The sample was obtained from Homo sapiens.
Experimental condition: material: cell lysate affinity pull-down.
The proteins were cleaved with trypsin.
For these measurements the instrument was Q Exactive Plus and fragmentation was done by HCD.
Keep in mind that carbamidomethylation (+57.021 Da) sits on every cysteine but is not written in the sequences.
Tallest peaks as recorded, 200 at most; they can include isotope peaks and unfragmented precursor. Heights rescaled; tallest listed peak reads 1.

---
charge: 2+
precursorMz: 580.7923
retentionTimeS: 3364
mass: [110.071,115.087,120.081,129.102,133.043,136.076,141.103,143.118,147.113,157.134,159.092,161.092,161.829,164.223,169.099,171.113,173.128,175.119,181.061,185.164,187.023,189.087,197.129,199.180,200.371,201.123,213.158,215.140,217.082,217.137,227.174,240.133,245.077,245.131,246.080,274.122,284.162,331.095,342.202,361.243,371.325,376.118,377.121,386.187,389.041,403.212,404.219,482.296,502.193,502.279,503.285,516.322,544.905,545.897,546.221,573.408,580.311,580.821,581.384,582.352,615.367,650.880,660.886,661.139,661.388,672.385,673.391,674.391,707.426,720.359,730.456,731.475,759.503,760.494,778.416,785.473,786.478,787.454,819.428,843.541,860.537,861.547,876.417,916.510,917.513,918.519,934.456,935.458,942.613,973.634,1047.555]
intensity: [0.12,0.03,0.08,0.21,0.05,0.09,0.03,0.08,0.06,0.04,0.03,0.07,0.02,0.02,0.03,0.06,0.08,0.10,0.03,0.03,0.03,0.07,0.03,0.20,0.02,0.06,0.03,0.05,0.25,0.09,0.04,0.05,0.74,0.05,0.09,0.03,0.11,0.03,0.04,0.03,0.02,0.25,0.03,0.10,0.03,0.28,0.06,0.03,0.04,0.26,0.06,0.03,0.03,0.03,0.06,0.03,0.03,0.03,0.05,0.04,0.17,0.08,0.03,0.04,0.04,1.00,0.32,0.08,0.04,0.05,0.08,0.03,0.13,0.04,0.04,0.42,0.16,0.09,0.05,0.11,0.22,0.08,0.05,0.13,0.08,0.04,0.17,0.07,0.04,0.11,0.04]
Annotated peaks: y1 at 175.119, y3 at 403.212, y4 at 502.279, y5 at 615.367, y6 at 672.385, y7 at 785.473, y8 at 916.510, b2 at 245.077, b3 at 376.118, b5 at 546.221, y3-NH3 at 386.187, a2 at 217.082, int LG-CO at 143.118, int LG at 171.113, int LV-CO at 185.164, int VP at 197.129, int LV at 213.158, int ML-CO at 217.137, int ML at 245.131, b2 isotope at 246.080, b3 isotope at 377.121, y3 isotope at 404.219, y4 isotope at 503.285, y6 isotope at 673.391, y6 2nd isotope at 674.391, y7 isotope at 786.478, y8 isotope at 917.513, y8 2nd isotope at 918.519
Proposed sequence: DEMLGLVPMR
Posterior probability: 99%
Next best: none close
Mods: none | Molecular formula: C49H85N13O15S2 | Error: -2.5 ppm | Share of listed intensity explained: 57% | Bond coverage: 7 of 9 | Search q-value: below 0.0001 | Organism: Homo sapiens | Precursor neutral mass: 1159.570 Da | Order taken from the database: D1-E2, P8-M9